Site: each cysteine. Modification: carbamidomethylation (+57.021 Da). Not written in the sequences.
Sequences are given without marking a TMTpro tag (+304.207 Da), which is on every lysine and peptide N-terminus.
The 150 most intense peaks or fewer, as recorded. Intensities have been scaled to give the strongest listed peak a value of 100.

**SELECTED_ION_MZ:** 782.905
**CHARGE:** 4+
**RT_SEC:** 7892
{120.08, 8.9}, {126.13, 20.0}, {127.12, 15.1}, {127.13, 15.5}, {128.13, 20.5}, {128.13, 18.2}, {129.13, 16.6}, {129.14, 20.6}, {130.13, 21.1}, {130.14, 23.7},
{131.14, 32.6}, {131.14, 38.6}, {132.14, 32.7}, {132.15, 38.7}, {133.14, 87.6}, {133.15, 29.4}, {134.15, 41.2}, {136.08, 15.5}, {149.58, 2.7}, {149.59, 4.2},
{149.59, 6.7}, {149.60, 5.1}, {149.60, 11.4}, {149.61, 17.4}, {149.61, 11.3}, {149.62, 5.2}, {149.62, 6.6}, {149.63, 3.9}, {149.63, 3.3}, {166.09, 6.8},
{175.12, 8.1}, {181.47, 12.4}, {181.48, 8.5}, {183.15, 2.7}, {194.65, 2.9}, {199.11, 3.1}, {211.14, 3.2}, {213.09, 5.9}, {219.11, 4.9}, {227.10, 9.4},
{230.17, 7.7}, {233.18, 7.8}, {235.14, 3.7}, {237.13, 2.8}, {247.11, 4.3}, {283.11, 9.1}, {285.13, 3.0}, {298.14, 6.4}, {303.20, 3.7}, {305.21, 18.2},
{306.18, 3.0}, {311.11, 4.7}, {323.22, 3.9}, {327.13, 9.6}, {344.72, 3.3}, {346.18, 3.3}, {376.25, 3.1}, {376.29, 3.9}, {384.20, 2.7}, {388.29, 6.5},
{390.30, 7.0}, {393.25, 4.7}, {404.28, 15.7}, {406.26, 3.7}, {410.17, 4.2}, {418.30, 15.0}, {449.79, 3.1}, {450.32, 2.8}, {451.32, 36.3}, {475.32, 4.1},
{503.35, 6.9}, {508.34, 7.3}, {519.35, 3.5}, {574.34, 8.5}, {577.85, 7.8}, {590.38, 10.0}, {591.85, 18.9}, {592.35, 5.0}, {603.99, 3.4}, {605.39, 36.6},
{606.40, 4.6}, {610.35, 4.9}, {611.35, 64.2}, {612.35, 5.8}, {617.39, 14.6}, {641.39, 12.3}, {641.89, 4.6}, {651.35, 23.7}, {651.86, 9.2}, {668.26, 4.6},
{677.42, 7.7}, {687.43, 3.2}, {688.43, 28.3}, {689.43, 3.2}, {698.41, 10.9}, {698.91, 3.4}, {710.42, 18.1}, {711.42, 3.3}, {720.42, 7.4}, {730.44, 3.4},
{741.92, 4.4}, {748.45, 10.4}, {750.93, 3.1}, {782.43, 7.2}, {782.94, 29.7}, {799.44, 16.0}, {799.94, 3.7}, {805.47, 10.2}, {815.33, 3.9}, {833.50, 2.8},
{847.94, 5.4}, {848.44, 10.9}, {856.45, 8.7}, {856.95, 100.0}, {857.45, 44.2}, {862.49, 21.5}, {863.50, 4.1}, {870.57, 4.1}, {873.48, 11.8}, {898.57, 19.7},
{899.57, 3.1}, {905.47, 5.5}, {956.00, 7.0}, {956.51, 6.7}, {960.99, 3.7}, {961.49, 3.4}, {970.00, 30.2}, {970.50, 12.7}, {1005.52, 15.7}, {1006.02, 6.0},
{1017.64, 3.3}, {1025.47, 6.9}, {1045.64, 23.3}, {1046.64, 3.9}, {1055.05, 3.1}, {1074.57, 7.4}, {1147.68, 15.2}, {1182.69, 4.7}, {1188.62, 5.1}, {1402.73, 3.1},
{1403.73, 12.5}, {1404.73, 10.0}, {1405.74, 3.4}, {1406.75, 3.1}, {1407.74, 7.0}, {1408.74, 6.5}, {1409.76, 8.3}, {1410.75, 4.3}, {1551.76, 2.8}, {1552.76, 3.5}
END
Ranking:
1) VVNAPIFHVNSDDPEAVM[+15.9949]YVCK (prob. 99%)
Formula: C127[13C]14H220N30[15N]4O41S2 | Calculated monoisotopic mass: 3127.5968 Da | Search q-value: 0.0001 | Neutral mass: 3127.591 Da
Annotation: y1 = 451.32 | y2 = 611.35 | y2^2+ = 306.18 | y3 = 710.42 | y4 = 873.48 | b1 = 404.28 | b2 = 503.35 | b3 = 617.39 | b4 = 688.43 | b6 = 898.57 | b7 = 1045.64 | b8 = 1182.69 | b8^2+ = 591.85 | b9^2+ = 641.39 | b10^2+ = 698.41 | b11^2+ = 741.92 | b12^2+ = 799.44 | b13^2+ = 856.95 | b14^2+ = 905.47 | b15^2+ = 970.00 | b16^2+ = 1005.52 | b17^2+ = 1055.05 | y4-NH3 = 856.45 | y5-CH4SO = 956.51 | b13-H2O^2+ = 847.94 | b13-NH3^2+ = 848.44 | b15-H2O^2+ = 960.99 | a1 = 376.29 | a6 = 870.57 | a7 = 1017.64 | int PI-CO = 183.15 | int PE-CO = 199.11 | int PI = 211.14 | int DP = 213.09 | int PE = 227.10 | int HV = 237.13 | int VM[+15.9949] = 247.11 | int M[+15.9949]Y-CO = 283.11 | int FH = 285.13 | int PEA = 298.14 | int M[+15.9949]Y = 311.11 | int FHV = 384.20 | int VM[+15.9949]Y = 410.17 | imm F = 120.08 | imm Y = 136.08 | tag ion = 305.21 | tag reporter = 126.13 | tag reporter = 127.12 | tag reporter = 127.13 | tag reporter = 128.13 | tag reporter = 128.13 | tag reporter = 129.13 | tag reporter = 129.14 | tag reporter = 130.13 | tag reporter = 130.14 | tag reporter = 131.14 | tag reporter = 131.14 | tag reporter = 132.14 | tag reporter = 132.15 | tag reporter = 133.14 | tag reporter = 133.15 | tag reporter = 134.15 | b8^2+ isotope = 592.35 | y2 isotope = 612.35 | b9^2+ isotope = 641.89 | b4 isotope = 689.43 | b10^2+ isotope = 698.91 | y3 isotope = 711.42 | b12^2+ isotope = 799.94 | b13^2+ isotope = 857.45 | b6 isotope = 899.57 | b15-H2O^2+ isotope = 961.49 | b15^2+ isotope = 970.50 | b16^2+ isotope = 1006.02 | b7 isotope = 1046.64

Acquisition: Organisms in this study: Homo sapiens and Mus musculus. Sample conditions: run type: fraction series; material: hippocampus; tmt channels: wild type and Crbn knockout mice (4 each); fraction: 14. Protease for the digest: trypsin. Spectra from Orbitrap Eclipse, fragmentation method HCD.